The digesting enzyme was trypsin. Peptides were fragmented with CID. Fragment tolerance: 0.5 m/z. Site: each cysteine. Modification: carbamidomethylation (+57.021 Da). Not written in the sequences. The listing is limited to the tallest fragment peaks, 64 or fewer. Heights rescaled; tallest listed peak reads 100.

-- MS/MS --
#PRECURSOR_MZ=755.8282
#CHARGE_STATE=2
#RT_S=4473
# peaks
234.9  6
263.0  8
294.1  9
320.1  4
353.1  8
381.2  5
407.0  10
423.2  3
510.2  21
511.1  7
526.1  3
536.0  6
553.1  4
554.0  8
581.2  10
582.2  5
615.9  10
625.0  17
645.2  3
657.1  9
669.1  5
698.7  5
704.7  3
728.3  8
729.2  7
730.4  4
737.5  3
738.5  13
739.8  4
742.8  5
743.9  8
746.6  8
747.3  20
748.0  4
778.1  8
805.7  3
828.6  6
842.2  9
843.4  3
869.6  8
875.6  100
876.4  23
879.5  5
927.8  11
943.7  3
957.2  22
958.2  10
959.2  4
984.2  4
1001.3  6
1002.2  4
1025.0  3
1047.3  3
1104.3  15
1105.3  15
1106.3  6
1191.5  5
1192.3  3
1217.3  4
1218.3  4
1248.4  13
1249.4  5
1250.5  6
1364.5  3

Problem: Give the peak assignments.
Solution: y2 +FK at 294.1, y3 +E at 423.2, y4 +S at 510.2, y5 +A at 581.2, y6 +F at 728.3, y7 +N at 842.2, y8 +D at 957.2, y9 +F at 1104.3, y10 +S at 1191.5, y11 +G at 1248.4, y11++ at 625.0, b2 +DF at 263.0, b3 +G at 320.1, b4 +S at 407.0, b5 +F at 554.0, b6 +D at 669.1, b9 +NFA at 1001.3, b11 +SE at 1217.3, b12 +F at 1364.5, y11-H2O++ at 615.9, b5-H2O at 536.0, b9-NH3 at 984.2, a2 at 234.9, a5 at 526.1, y4 isotope at 511.1, y7 isotope at 843.4, y8 isotope at 958.2, b9 isotope at 1002.2, b11 isotope at 1218.3, y11 isotope at 1249.4

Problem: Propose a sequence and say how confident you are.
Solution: DFGSFDNFASEFK
Match confidence: 0.99
Next best: nothing close